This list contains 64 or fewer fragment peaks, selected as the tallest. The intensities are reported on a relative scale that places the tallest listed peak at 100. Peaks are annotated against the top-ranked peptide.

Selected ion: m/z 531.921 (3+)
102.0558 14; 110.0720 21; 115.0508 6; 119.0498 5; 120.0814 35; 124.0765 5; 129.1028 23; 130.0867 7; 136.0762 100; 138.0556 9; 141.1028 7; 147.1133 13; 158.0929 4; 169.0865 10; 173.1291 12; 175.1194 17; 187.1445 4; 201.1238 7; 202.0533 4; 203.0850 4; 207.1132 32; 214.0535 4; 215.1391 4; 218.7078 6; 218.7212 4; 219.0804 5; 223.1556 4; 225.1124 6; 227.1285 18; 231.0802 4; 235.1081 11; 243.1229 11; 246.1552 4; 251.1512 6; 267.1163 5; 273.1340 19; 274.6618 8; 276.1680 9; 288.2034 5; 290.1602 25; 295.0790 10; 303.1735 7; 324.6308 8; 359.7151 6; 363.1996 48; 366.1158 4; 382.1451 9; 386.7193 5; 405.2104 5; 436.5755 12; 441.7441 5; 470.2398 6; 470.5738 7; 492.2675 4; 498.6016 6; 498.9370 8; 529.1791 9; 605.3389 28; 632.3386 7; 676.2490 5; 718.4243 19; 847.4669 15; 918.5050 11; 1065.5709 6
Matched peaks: 175.1194 = y1 | 276.1680 = y2 | 363.1996 = y3 | 605.3389 = y4 | 303.1735 = y4++ | 718.4243 = y5 | 359.7151 = y5++ | 847.4669 = y6 | 918.5050 = y7 | 1065.5709 = y8 | 235.1081 = b2 | 382.1451 = b3 | 529.1791 = b4 | 676.2490 = b5 | 158.0929 = y1-NH3 | 207.1132 = a2 | 219.0804 = internal AM[Oxidation] | 295.0790 = internal M[Oxidation]M[Oxidation] | 366.1158 = internal AM[Oxidation]M[Oxidation] | 102.0558 = imm. E | 120.0814 = imm. F | 136.0762 = imm. Y
Best hit: YAM[Oxidation]M[Oxidation]FAELK[GG]STR
Assignment confidence: 0.99
Modified residues: oxidation on M3, oxidation on M4 and a diglycine remnant of ubiquitin on K9 | Chemical formula: C68H108N18O22S2 | Calculated monoisotopic mass: 1592.7327 Da | Matched intensity: 54% | Bond coverage: 10 of 11 | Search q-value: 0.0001 | Protein: E3 ubiquitin-protein ligase HUWE1 (HUWE1, Q7Z6Z7) | Protein positions: 1791-1802 | Order not shown by the fragments: Y1-A2

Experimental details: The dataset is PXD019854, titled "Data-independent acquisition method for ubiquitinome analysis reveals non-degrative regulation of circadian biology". Organism of origin: Homo sapiens. The digest was prepared with trypsin. MS2 spectra: HCD, acquired on Q Exactive.